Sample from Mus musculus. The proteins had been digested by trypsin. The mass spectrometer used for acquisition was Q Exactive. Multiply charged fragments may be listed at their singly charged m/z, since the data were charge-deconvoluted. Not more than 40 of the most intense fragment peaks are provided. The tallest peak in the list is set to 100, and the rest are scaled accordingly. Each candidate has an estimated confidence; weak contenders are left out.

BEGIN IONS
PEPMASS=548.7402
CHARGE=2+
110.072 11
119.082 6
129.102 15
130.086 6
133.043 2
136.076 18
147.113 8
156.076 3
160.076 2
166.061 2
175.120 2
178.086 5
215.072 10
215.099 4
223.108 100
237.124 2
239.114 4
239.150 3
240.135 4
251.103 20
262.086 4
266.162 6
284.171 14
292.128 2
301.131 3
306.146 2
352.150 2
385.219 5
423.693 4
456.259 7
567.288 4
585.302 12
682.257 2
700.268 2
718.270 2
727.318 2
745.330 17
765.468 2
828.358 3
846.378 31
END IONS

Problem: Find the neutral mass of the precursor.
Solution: With 1.00728 as the proton mass, (m/z − 1.00728) × 2 = 1095.466 Da.

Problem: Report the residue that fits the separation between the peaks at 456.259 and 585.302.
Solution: The interval measures 129.043 and matches glutamate (E), residue mass 129.043.

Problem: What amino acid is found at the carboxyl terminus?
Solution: Lysine (K).

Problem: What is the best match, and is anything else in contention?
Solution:
1. SYTC[Carbamidomethyl]EATHK (confidence 0.99)

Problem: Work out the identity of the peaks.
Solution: 110.072 = imm(H) | 129.102 = y1-H2O+ | 130.086 = y1-NH3+ | 133.043 = imm(C(cam)) | 136.076 = imm(Y) | 147.113 = y1+ | 223.108 = a2+ | 239.114 = internal TH | 251.103 = b2+ | 262.086 = internal TC[Carbamidomethyl] | 266.162 = y2-H2O+ | 284.171 = y2+ | 352.150 = b3+ | 385.219 = y3+ | 423.693 = y7++ | 456.259 = y4+ | 567.288 = y5-H2O+ | 585.302 = y5+ | 727.318 = y6-H2O+ | 745.330 = y6+ | 846.378 = y7+

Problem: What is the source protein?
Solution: Immunoglobulin kappa constant (Igkc, P01837), residues 84 to 92; number of other genes with the same peptide: 13.